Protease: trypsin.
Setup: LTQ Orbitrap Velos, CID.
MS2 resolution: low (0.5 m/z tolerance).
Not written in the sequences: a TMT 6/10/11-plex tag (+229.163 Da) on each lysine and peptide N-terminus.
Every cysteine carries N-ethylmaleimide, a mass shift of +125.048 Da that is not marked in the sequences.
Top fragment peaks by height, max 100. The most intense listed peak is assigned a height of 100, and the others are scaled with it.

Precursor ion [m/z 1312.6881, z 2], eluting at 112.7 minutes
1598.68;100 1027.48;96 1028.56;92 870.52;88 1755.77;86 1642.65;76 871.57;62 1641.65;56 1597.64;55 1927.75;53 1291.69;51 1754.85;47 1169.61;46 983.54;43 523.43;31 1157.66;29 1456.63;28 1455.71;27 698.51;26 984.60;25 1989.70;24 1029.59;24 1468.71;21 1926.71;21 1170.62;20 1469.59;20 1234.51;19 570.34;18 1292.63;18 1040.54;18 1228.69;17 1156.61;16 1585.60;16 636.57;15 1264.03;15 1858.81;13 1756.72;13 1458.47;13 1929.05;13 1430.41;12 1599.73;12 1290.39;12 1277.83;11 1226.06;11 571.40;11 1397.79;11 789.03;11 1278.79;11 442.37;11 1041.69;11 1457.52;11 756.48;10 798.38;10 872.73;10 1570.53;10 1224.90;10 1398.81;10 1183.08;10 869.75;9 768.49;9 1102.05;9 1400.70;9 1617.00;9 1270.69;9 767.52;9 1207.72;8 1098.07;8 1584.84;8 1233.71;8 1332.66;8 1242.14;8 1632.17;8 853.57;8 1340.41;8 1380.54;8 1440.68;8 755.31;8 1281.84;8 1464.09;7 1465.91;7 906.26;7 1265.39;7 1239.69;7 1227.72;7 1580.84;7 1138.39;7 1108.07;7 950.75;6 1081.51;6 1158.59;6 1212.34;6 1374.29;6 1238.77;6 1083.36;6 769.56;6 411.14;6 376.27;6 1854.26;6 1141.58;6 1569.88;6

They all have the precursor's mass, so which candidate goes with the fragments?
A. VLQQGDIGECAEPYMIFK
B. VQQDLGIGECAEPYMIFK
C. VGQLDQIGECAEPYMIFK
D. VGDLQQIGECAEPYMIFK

Candidate A: VLQQGDIGECAEPYMIFK. Matched b and y ion counts: 23 for A, 19 for B, 18 for C and 18 for D.

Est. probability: 0.99
Identified fragments:
376.27,y1
442.37,b2
523.43,y2
570.34,b3
636.57,y3
698.51,b4
755.31,b5
767.52,y4
853.57,b6-17
870.52,b6
871.57,b6+i
983.54,b7
984.60,b7+i
1027.48,y6
1040.54,b8
1041.69,b8+i
1141.58,a9
1156.61,y7
1169.61,b9
1170.62,b9+i
1227.72,y8
1380.54,b10-17
1397.79,b10
1398.81,b10+i
1440.68,a11
1455.71,y9
1456.63,y9+i
1468.71,b11
1469.59,b11+i
1569.88,a12
1580.84,b12-17
1584.84,y10
1597.64,b12
1641.65,y11
1754.85,y12
1926.71,y14